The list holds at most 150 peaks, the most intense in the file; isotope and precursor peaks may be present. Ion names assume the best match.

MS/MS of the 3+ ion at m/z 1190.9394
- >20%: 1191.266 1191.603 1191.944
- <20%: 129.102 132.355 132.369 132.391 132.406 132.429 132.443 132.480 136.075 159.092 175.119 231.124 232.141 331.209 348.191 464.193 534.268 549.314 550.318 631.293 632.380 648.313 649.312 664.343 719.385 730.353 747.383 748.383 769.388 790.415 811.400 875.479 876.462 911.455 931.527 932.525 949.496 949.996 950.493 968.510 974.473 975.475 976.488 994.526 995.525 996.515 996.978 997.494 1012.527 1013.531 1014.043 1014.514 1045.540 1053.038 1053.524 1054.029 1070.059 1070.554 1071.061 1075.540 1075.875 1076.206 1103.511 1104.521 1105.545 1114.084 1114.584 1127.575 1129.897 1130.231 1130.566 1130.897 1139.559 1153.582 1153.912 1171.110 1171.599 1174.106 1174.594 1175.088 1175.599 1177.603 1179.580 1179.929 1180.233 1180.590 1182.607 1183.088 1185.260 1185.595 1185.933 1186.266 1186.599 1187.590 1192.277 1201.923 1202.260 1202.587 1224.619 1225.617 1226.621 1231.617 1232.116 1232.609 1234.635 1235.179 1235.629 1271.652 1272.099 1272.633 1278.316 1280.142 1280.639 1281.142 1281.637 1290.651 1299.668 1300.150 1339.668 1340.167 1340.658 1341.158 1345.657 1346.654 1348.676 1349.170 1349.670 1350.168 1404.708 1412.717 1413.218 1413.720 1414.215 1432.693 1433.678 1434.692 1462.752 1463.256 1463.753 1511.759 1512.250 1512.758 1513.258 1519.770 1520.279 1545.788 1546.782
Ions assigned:
y1 +R: 175.119
y2 +G: 232.141
y3 +V: 331.209
y5 +AF: 549.314
y6 +D: 664.343
y7 +F: 811.400
y8 +Y: 974.473
y9 +E: 1103.511
y10 +K: 1231.617
y11 +N: 1345.657
y12 +S: 1432.693
y13 +L: 1545.788
y18++: 1053.038
y20++ +NK: 1174.106
y22++ +PD: 1280.142
y23++ +H: 1348.676
y24++ +K: 1412.717
b3 +LAY: 348.191
b4 +W: 534.268
b5 +N: 648.313
b6 +V: 747.383
b7 +K: 875.479
b8 +H: 1012.527
b10 +PD: 1224.619
b13++ +NKI: 790.415
b16++ +GNF: 949.496
b17++ +Q: 1013.531
b18++ +L: 1070.059
b21++ +SNK: 1234.635
b25++: 1511.759
y23-H2O++: 1339.668
b5-NH3: 631.293
b6-NH3: 730.353
b8-H2O: 994.526
b21-H2O++: 1225.617
b22-NH3++: 1290.651
a6: 719.385
parent-NH3+++: 1185.260
int. YWN: 464.193
Imm-Y: 136.075
Imm-W: 159.092
y5 iso1: 550.318
b5 iso1: 649.312
b6 iso1: 748.383
b16++ iso1: 949.996
b16++ iso2: 950.493
y8 iso1: 975.475
b8-H2O iso1: 995.525
b18++ iso1: 1070.554
b18++ iso2: 1071.061
y9 iso1: 1104.521
parent-NH3+++ iso1: 1185.595
parent-NH3+++ iso2: 1185.933
parent-NH3+++ iso3: 1186.266
y22++ iso1: 1280.639
y22++ iso2: 1281.142
y22++ iso3: 1281.637
y23-H2O++ iso1: 1340.167
y23-H2O++ iso2: 1340.658
y23-H2O++ iso3: 1341.158
y11 iso1: 1346.654
y24++ iso1: 1413.218
y24++ iso2: 1413.720
y24++ iso3: 1414.215
b25++ iso1: 1512.250
b25++ iso2: 1512.758
b25++ iso3: 1513.258
y13 iso1: 1546.782
Call: LAYWNVKHPDNKIGNFQLSNKEYFDAFVGR - almost certain
PTMs: none
Molecular formula: C166H240N44O45
Calculated monoisotopic mass: 3569.7844 Da
Error: +3.3 ppm
Source protein: Enterotoxin (Amuc_0216, B2UMB0)
Residues: 523-552
Measured neutral mass: 3569.796 Da

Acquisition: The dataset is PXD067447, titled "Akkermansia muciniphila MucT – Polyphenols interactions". The sample originates from Akkermansia muciniphila ATCC BAA-835. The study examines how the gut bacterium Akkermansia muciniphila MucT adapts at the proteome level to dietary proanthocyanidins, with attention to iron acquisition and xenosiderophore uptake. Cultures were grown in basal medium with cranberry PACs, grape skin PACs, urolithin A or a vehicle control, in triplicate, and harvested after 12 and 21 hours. Conditions of this sample: strain: MucT (ATCC BAA-835); material: cells; medium: basal medium; treatment: vehicle control; time: 21 h. The peptides come from proteins digested with trypsin. Run on Orbitrap Exploris 480, fragmented with HCD.